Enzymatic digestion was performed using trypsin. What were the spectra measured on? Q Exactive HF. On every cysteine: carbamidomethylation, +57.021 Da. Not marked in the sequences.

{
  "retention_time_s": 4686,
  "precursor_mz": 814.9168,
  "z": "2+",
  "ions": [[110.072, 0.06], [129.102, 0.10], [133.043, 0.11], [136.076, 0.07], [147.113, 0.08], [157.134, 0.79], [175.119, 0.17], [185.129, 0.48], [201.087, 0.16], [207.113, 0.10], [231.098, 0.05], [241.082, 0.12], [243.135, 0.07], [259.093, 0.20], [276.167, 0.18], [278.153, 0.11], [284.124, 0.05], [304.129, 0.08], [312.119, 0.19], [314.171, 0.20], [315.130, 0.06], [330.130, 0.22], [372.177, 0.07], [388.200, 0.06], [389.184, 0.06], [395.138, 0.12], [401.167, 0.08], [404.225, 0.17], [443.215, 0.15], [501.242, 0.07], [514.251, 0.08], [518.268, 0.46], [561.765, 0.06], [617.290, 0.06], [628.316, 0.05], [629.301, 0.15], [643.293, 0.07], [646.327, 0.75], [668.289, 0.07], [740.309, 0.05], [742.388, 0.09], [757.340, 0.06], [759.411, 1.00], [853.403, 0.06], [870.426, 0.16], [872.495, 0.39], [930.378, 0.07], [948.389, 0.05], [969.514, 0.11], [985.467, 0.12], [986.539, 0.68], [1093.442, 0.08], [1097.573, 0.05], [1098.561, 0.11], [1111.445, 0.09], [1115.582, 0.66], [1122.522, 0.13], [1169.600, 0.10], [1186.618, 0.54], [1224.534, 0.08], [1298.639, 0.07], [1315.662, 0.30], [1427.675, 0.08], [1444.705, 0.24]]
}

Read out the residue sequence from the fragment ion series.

The precursor ion at m/z 814.9168 carries charge 2+, so its neutral mass is 1627.819 Da.

y ladder, starting at 19.018 for water plus a proton, read from the C-terminus:
y1 175.119: +156.101 = R
y2 276.167: +101.048 = T
y3 404.225: +128.058 = Q
y4 518.268: +114.043 = N
y5 646.327: +128.059 = Q
y6 759.411: +113.084 = L/I
y7 872.495: +113.084 = L/I
y8 986.539: +114.044 = N
y9 1115.582: +129.043 = E
y10 1186.618: +71.036 = A
y11 1315.662: +129.044 = E
y12 1444.705: +129.043 = E
Interval from the last y ion to the full peptide (MH+): 184.12 = a mass that would fit A + L/I

Take a proton (1.007) as the start and read the b series from the N-terminus:
b2 185.129: +184.122 = a mass that would fit A + L/I
b3 314.171: +129.042 = E
b4 443.215: +129.044 = E
b5 514.251: +71.036 = A
b6 643.293: +129.042 = E
b7 757.340: +114.047 = N
b8 870.426: +113.086 = L/I

So far the sequence reads <184.122>EEAENLLQNQTR, with masses in place of the unread parts. Each L may be isoleucine.

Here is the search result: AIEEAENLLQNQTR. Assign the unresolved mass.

AI accounts for the 184.122 gap (calc. 184.121).
Whole peptide: calculated 1627.817 Da, measured 1627.819.

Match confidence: very high, 99%
Ion assignments: 175.12 y1; 276.17 y2; 404.23 y3; 518.27 y4; 646.33 y5; 759.41 y6; 872.50 y7; 986.54 y8; 1115.58 y9; 1186.62 y10; 1315.66 y11; 1444.71 y12; 185.13 b2; 314.17 b3; 443.22 b4; 514.25 b5; 643.29 b6; 757.34 b7; 870.43 b8; 501.24 y4-NH3; 628.32 y5-H2O; 629.30 y5-NH3; 742.39 y6-NH3; 969.51 y8-NH3; 1097.57 y9-H2O; 1098.56 y9-NH3; 1169.60 y10-NH3; 1298.64 y11-NH3; 1427.68 y12-NH3; 740.31 b7-NH3; 853.40 b8-NH3; 157.13 a2; 201.09 internal EA; 231.10 internal EE-CO; 241.08 internal EE-H2O; 243.14 internal IE; 259.09 internal EE; 312.12 internal EEA-H2O; 315.13 internal AEN; 330.13 internal EEA; 372.18 internal IEE
Probably mixed in: SFCLHDSTYLQMK, charge 2, m/z 815.37; its peaks: 147.11 y1; 278.15 y2; 395.14 b3; 948.39 b8; 985.47 y8; 1111.45 b9; 1122.52 y9; 1224.53 b10